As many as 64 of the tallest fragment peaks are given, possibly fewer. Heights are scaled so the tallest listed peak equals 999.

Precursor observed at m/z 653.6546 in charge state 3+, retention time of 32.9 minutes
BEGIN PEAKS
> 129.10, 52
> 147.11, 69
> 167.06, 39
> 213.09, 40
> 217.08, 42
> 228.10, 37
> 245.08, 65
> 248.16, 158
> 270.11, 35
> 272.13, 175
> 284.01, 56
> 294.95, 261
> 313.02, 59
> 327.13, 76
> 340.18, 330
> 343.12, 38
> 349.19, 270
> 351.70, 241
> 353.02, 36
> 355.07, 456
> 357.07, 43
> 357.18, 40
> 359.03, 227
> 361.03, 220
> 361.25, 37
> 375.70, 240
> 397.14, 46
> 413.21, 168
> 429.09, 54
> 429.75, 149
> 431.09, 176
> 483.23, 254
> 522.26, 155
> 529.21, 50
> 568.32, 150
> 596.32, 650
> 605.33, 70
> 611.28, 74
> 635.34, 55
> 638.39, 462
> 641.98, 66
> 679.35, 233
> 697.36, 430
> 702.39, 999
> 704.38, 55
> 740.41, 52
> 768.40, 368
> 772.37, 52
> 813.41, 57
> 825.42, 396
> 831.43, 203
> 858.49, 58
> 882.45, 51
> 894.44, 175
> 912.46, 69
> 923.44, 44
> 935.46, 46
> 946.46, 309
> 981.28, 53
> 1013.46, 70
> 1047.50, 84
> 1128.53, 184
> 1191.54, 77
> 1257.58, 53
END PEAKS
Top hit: RDPGGITAGSTDEPPM[Oxidation]LTK
Match confidence: almost certain
Modifications: oxidation on M16
Molecular formula: C81H135N23O31S
Error: +0.2 ppm
Protein: B-cell CLL/lymphoma 7 protein family member C (BCL7C, Q8WUZ0)
Taxon: Homo sapiens
Observed mass: 1957.942 Da
Marked peaks: y(1)-H2O at 129.10, y(1) at 147.11, DP internal at 213.09, TD internal at 217.08, DE internal at 245.08, y(2) at 248.16, DPG internal at 270.11, b(2) at 272.13, DPGG internal at 327.13, b(7)-H2O^2 at 340.18, b(7)^2 at 349.19, y(6)^2 at 351.70, y(3) at 361.25, b(8)-H2O^2 at 375.70, b(9)^2 at 413.21, b(5) at 483.23, a(6) at 568.32, b(6) at 596.32, y(5) at 605.33, y(6)-CH4SO at 638.39, b(7)-H2O at 679.35, b(7) at 697.36, y(6) at 702.39, a(8) at 740.41, b(8) at 768.40, y(7)-H2O at 813.41, b(9) at 825.42, y(7) at 831.43, y(8)-CH4SO at 882.45, b(10)-H2O at 894.44, b(10) at 912.46, y(8) at 946.46, y(9) at 1047.50, b(12) at 1128.53, b(13) at 1257.58

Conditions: The analysed material came from Homo sapiens. The experiment used HCD for fragmentation.